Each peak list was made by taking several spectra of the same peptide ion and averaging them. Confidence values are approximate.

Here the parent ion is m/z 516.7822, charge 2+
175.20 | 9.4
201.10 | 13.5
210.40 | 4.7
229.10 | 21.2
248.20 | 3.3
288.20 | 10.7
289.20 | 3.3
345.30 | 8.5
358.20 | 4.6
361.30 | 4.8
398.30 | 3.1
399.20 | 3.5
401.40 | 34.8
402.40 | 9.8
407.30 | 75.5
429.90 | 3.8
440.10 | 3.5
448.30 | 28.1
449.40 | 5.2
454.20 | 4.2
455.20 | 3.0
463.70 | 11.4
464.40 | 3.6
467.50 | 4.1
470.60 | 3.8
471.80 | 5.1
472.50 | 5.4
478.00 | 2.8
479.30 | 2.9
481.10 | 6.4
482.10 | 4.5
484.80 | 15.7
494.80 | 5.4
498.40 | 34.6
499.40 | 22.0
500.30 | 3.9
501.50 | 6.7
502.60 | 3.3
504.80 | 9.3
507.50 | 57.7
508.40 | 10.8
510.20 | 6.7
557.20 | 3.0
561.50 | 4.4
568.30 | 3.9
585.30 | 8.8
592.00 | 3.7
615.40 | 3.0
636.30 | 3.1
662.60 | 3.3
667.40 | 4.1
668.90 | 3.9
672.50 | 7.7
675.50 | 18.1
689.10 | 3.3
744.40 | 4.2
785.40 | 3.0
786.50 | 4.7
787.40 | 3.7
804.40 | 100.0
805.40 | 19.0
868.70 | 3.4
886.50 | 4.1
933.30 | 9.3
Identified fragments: 248.20 -> y2 +TK | 361.30 -> y3 +L | 448.30 -> y4 +S | 561.50 -> y5 +I | 675.50 -> y6 +N | 804.40 -> y7 +E | 933.30 -> y8 +E | 229.10 -> b2 +VE | 358.20 -> b3 +E | 585.30 -> b5 +NI | 672.50 -> b6 +S | 785.40 -> b7 +L | 886.50 -> b8 +T | 786.50 -> y7-H2O | 454.20 -> b4-H2O | 568.30 -> b5-NH3 | 201.10 -> a2 | 507.50 -> p-H2O++ | 449.40 -> y4 isotope | 805.40 -> y7 isotope
Interpretation: VEENISLTK
Confidence: 99%
Mods: none
Calculated mass: 1031.5499 Da
Bonds covered: 8 of 8
Taxon: Schizosaccharomyces pombe
Order not fixed by the main ion series: none

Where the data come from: The sample comes from Schizosaccharomyces pombe. Fragment ions were generated by CID. Fragments were measured at unit resolution, so match them within 0.5 m/z.